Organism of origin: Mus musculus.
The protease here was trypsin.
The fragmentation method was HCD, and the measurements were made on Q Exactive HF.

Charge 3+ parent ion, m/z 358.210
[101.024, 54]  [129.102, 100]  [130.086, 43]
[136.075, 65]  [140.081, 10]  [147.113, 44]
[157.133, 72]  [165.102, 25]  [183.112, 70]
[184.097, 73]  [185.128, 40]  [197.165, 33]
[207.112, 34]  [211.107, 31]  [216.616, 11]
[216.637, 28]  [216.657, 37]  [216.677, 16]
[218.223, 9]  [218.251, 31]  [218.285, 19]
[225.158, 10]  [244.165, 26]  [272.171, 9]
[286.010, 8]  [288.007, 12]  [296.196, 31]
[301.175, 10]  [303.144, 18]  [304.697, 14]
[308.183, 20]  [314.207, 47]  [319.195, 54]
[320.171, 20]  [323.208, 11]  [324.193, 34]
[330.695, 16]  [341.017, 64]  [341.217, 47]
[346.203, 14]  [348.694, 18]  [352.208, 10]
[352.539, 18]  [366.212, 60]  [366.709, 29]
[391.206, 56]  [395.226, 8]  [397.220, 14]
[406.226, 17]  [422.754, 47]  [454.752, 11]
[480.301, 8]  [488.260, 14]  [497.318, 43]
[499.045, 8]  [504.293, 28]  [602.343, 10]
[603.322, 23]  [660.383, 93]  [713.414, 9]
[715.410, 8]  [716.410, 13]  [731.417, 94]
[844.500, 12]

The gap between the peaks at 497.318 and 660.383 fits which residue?
For a gap of 163.065, the match is tyrosine (Y), with residue mass 163.063.

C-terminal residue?
Lysine (K)

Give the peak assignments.
129.102 is y1-H2O, 130.086 is y1-NH3, 136.075 is immonium Y, 147.113 is y1, 244.165 is y2, 314.207 is a2, 323.208 is y3-H2O, 324.193 is b2-H2O, 330.695 is y5²⁺, 341.217 is y3, 352.208 is prec-H2O³⁺, 366.212 is y6²⁺, 366.709 is b5²⁺, 391.206 is int(AYR), 395.226 is b3-H2O, 406.226 is b6-H2O²⁺, 422.754 is y7²⁺, 454.752 is b7-H2O²⁺, 488.260 is int(AYRP), 497.318 is y4, 504.293 is int(LAYR), 660.383 is y5, 731.417 is y6, 844.500 is y7

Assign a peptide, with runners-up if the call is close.
K(+100.02)LAYRPPK
Confidence: very strong, 99%

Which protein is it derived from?
Cytochrome c1, heme protein, mitochondrial (Cyc1, Q9D0M3), residues 318 to 325.

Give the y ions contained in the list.
y1, y2, y3, y4, y5, y6 and y7.